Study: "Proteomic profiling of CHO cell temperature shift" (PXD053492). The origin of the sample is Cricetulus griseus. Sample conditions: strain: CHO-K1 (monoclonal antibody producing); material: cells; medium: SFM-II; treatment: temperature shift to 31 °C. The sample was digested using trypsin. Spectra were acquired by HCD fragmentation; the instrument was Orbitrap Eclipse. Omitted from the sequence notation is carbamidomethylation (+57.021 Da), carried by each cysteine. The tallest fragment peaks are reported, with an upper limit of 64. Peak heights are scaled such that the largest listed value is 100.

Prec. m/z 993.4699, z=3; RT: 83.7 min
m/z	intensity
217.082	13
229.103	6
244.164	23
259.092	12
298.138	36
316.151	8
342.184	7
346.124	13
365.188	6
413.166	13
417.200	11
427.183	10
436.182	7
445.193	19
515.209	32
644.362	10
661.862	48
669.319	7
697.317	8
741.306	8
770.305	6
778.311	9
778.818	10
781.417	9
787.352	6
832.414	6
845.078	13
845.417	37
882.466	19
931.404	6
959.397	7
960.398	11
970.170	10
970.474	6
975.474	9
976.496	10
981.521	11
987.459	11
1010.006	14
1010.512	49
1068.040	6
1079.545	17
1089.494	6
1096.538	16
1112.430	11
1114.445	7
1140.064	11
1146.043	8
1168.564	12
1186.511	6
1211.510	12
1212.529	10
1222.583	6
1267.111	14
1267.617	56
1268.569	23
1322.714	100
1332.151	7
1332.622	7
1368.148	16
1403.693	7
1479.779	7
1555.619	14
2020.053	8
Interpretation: VSEEPTGSGDPEADQ(deam)GVPMLVTHGTELPK
Match probability: 60%
Precursor neutral mass: 2977.388 Da
Assigned peaks:
m/z 244.16: y2+
m/z 644.36: y6+
m/z 781.42: y7+
m/z 882.47: y8+
m/z 981.52: y9+
m/z 1322.71: y12+
m/z 661.86: y12++
m/z 1010.51: y19++
m/z 1068.04: y20++
m/z 1096.54: y21++
m/z 1140.06: y22++
m/z 1168.56: y23++
m/z 1267.62: y25++
m/z 1332.15: y26++
m/z 316.15: b3+
m/z 445.19: b4+
m/z 787.35: b8+
m/z 959.40: b10+
m/z 1368.15: b27++
m/z 298.14: b3-H2O+
m/z 427.18: b4-H2O+
m/z 417.20: a4+
m/z 931.40: a10+
m/z 987.46: precursor-H2O+++
m/z 217.08: internal SE
m/z 229.10: internal PM
m/z 259.09: internal EE
m/z 342.18: internal PML
m/z 346.12: internal SEE
m/z 413.17: internal DPEA
m/z 515.21: internal PTGSGD